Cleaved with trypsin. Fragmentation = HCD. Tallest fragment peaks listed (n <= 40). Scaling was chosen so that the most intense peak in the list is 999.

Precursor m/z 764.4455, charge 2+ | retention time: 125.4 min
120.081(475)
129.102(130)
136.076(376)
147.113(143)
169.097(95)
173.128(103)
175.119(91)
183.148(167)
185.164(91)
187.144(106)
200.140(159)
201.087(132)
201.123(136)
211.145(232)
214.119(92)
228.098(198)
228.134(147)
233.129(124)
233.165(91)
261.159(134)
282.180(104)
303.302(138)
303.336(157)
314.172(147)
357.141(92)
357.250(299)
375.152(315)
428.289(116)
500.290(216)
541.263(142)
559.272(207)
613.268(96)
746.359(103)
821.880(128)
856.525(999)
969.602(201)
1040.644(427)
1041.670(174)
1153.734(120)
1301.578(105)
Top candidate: SSAEIAIPALFAPLK
Assignment confidence: almost certain, 99%
Calculated mass: 1526.8708 Da | Matched intensity: 69% | Backbone bonds with an ion: 7 of 14 | Order not shown by the fragments: S1-E4, P8-F11, P13-L14
Ion assignments: 147.11 [y1] | 357.25 [y3] | 428.29 [y4] | 856.53 [y8] | 969.60 [y9] | 1040.64 [y10] | 1153.73 [y11] | 375.15 [b4] | 559.27 [b6] | 129.10 [y1-H2O] | 228.10 [b3-H2O] | 357.14 [b4-H2O] | 541.26 [b6-H2O] | 169.10 [int PA] | 183.15 [int IP-CO] | 201.09 [int AE] | 211.15 [int IP] | 233.17 [int LF-CO] | 261.16 [int LF] | 282.18 [int AIP] | 314.17 [int AEI] | 500.29 [int PALFA] | 120.08 [imm F]